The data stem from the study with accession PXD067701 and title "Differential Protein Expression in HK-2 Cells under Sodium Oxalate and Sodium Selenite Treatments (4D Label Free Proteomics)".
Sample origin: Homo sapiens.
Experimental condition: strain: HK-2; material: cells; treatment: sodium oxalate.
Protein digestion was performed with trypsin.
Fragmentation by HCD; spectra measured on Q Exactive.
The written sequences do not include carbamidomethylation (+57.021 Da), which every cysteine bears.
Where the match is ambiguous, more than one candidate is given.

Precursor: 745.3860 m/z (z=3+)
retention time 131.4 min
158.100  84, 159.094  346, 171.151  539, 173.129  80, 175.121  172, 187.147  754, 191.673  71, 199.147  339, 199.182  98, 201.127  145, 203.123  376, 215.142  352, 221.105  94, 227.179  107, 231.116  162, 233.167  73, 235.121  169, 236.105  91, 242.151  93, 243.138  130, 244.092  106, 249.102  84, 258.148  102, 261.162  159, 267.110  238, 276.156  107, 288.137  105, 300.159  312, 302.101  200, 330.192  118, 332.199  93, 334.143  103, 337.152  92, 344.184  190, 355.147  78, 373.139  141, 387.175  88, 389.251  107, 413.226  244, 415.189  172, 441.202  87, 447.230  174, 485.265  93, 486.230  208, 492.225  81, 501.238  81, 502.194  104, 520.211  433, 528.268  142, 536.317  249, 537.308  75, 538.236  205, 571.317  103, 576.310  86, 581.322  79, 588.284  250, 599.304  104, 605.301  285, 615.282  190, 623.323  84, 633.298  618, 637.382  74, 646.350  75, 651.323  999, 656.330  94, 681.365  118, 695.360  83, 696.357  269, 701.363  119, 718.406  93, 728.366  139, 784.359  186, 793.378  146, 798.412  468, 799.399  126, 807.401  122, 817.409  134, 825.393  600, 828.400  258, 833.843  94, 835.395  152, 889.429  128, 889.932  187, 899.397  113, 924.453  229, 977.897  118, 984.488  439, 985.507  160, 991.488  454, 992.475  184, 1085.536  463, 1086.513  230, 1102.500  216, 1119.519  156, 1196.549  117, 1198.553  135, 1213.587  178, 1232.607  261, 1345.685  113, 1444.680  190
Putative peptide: TLELPHVFVNCVECFTLR
Match probability: 99%
Calculated monoisotopic mass: 2233.1024 Da; Precursor error: +15.1 ppm; Matched intensity: 19%; Protein match: Origin recognition complex subunit 5 (ORC5, O43913)
Identified fragments:
  175.12 y1
  389.25 y3
  536.32 y4
  696.36 y5
  825.39 y6
  924.45 y7
  1198.55 y9
  1444.68 y11
  889.43 y14²⁺
  215.14 b2
  344.18 b3
  807.40 y6-H2O
  187.15 a2
  889.93 y14²⁺ isotope